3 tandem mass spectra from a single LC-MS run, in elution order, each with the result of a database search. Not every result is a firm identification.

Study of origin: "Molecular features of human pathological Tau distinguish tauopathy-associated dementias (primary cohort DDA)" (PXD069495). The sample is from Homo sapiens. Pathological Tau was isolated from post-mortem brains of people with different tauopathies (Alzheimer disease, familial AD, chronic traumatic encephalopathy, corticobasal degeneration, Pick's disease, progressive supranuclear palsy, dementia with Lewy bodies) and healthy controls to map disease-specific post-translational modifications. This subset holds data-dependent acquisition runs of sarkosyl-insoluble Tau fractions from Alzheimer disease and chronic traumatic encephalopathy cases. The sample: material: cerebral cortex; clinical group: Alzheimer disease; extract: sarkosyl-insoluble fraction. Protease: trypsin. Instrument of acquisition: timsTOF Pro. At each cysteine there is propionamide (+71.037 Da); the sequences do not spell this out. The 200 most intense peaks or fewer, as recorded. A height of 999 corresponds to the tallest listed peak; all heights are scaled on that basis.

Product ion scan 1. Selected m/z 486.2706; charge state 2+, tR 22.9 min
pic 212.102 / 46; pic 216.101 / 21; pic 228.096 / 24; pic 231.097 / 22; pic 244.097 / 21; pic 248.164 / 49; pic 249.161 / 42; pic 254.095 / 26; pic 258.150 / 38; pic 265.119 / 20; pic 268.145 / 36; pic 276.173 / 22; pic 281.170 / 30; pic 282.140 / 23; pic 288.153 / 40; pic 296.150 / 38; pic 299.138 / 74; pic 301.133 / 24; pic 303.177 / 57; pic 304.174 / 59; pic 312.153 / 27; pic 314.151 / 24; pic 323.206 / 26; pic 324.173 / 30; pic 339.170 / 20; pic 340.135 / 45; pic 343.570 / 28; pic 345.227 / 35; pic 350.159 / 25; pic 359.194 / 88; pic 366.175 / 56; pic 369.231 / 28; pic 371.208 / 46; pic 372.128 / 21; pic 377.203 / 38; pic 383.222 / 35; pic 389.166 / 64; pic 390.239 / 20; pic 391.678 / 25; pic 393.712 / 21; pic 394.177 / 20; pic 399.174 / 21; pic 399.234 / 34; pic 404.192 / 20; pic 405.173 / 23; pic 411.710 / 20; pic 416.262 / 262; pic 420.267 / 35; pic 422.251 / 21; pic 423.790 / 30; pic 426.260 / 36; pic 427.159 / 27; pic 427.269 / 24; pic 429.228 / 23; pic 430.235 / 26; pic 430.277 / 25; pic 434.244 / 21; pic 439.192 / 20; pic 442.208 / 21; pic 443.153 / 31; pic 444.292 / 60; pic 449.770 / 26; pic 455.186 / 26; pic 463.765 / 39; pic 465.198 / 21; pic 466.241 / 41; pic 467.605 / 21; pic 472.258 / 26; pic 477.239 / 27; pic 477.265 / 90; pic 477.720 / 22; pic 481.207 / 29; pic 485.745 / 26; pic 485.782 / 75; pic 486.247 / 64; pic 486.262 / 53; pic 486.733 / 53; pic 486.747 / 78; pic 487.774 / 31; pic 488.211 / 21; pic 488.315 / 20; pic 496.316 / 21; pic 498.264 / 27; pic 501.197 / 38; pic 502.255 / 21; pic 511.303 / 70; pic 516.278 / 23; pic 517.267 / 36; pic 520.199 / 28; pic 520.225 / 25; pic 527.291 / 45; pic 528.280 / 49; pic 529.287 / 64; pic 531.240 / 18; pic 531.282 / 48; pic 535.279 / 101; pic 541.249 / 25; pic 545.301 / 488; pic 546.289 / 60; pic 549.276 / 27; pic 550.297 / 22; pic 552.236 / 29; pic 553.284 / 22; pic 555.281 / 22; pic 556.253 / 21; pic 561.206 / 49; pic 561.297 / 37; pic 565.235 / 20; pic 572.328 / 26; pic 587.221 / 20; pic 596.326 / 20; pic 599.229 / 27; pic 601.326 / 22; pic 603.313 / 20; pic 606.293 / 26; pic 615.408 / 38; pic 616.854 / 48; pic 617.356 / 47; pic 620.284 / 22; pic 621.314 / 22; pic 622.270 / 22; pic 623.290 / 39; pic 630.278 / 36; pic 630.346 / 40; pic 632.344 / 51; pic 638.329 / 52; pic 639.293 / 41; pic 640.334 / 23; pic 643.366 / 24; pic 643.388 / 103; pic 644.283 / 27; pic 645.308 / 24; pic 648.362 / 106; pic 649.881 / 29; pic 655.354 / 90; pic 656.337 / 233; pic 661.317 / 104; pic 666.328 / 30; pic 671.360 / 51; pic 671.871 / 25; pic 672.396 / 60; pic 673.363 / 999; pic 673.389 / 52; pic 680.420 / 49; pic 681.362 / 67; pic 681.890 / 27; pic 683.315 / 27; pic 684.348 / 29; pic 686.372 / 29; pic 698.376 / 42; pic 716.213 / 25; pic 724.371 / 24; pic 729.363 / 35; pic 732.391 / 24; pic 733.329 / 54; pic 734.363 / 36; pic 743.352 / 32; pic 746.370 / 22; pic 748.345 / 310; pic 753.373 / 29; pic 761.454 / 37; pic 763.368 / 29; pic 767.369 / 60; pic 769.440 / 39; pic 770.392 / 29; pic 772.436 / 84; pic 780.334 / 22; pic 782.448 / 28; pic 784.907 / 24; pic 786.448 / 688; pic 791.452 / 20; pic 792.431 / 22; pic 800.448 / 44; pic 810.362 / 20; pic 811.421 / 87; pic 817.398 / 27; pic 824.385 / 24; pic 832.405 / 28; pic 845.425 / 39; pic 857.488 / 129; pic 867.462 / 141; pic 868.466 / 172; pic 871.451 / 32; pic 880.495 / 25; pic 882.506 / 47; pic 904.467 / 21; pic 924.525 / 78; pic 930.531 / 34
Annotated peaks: 303.177 = y2, 399.234 = y3-NH3, 416.262 = y3, 477.265 = parent-H2O++, 527.291 = y4-H2O, 528.280 = y4-NH3, 545.301 = y4, 655.354 = y5-H2O, 656.337 = y5-NH3, 673.363 = y5, 786.448 = y6, 857.488 = y7
Top hit: NAIQEIQR (prob. 98%)

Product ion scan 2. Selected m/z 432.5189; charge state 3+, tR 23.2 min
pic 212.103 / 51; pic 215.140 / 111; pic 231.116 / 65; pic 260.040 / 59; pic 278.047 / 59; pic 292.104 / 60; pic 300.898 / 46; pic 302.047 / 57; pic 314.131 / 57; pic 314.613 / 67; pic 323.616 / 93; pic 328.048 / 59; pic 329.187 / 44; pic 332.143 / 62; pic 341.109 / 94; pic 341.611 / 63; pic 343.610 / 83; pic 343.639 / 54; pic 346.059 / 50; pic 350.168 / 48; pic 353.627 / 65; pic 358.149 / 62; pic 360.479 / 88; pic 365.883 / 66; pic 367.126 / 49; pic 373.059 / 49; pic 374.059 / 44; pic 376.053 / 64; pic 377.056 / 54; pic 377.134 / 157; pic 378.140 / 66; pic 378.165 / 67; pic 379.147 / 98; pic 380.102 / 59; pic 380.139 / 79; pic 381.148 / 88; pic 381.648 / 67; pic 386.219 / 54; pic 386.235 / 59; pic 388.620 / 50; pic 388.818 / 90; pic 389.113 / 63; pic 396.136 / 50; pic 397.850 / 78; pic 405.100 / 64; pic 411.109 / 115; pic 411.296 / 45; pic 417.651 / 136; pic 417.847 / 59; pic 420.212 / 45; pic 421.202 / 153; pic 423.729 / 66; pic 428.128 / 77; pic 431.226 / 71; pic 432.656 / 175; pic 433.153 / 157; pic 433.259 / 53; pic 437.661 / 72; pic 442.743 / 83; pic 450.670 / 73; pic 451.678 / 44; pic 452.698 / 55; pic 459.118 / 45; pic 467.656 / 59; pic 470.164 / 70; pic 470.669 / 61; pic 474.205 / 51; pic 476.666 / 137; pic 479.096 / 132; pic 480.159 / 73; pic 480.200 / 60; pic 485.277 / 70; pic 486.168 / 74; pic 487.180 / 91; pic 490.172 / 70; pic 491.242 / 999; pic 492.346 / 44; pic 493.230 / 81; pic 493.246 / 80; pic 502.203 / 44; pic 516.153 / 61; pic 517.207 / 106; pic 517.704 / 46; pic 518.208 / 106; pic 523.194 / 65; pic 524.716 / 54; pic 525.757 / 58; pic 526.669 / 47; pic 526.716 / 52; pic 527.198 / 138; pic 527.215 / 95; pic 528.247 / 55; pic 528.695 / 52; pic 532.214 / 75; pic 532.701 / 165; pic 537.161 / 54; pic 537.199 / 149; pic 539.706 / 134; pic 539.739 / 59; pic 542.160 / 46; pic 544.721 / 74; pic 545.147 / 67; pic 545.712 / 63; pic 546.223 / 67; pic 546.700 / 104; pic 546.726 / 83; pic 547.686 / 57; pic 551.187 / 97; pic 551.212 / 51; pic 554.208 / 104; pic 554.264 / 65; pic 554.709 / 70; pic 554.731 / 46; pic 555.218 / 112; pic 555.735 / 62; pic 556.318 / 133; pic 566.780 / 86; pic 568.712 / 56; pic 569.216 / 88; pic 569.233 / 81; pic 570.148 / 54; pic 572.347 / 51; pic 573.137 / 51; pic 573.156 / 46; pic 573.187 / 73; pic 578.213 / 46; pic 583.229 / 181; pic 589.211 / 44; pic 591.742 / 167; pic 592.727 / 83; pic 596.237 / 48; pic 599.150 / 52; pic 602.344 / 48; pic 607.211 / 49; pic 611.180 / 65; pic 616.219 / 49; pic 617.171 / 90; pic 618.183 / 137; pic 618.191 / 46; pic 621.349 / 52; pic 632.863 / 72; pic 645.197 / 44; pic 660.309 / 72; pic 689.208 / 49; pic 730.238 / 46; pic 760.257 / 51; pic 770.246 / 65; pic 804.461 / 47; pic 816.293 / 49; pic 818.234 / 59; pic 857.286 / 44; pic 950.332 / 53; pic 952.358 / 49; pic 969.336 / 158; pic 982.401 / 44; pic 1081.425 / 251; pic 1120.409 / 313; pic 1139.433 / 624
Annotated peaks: none
Top hit: not identified

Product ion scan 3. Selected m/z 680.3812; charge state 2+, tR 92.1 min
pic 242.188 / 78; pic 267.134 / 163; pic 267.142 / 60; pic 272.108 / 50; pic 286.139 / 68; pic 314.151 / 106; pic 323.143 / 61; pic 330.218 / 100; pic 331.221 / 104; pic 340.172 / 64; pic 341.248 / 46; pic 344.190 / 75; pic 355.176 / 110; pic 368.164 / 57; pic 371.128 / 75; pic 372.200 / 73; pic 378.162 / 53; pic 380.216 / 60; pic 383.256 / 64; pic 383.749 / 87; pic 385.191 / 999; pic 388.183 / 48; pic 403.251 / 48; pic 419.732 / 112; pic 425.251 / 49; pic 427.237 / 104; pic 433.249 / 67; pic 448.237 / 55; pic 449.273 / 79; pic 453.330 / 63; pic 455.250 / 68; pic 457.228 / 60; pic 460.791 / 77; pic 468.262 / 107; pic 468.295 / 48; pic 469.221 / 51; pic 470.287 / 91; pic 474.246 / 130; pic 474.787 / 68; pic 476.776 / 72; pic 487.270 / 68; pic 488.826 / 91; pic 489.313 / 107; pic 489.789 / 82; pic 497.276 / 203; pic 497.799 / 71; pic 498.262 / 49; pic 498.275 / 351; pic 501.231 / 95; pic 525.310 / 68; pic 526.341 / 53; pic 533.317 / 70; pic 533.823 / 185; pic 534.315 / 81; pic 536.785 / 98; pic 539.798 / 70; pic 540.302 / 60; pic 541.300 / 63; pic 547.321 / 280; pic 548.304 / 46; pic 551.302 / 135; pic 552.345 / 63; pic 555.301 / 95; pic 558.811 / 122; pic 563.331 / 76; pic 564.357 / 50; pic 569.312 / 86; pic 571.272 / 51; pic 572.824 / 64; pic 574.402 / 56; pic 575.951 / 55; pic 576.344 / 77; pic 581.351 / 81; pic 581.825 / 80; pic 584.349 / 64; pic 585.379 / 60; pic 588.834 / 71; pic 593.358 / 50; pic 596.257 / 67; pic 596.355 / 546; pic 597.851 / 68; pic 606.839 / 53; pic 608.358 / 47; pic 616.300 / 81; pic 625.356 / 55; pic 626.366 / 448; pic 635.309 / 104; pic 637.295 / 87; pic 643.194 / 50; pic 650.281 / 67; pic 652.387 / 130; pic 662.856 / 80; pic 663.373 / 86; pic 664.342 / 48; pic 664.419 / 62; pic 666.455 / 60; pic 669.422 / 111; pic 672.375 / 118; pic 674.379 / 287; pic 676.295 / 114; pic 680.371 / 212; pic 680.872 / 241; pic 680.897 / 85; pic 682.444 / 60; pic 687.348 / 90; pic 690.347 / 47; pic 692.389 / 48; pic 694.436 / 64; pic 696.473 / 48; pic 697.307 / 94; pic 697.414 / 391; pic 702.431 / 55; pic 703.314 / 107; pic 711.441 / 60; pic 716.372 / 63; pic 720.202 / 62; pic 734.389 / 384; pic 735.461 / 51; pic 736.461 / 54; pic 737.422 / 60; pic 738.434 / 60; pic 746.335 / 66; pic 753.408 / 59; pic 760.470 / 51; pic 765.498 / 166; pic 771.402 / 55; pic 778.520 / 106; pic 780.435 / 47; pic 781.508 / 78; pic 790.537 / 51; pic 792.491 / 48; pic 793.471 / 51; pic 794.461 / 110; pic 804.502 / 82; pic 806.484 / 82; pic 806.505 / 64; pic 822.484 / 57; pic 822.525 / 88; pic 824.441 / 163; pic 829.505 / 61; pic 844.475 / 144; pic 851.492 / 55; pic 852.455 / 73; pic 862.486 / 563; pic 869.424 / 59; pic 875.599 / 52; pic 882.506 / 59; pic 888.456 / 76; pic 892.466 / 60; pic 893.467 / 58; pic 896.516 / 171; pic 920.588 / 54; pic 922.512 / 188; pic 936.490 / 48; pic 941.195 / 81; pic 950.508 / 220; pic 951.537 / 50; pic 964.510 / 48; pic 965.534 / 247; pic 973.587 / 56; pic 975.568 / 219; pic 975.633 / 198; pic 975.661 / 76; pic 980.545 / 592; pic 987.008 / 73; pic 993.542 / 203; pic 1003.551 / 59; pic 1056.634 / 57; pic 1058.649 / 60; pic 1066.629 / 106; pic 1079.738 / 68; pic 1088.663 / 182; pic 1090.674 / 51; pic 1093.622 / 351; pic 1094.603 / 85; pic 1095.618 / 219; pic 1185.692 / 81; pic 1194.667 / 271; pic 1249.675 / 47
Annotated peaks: none
Top hit: not identified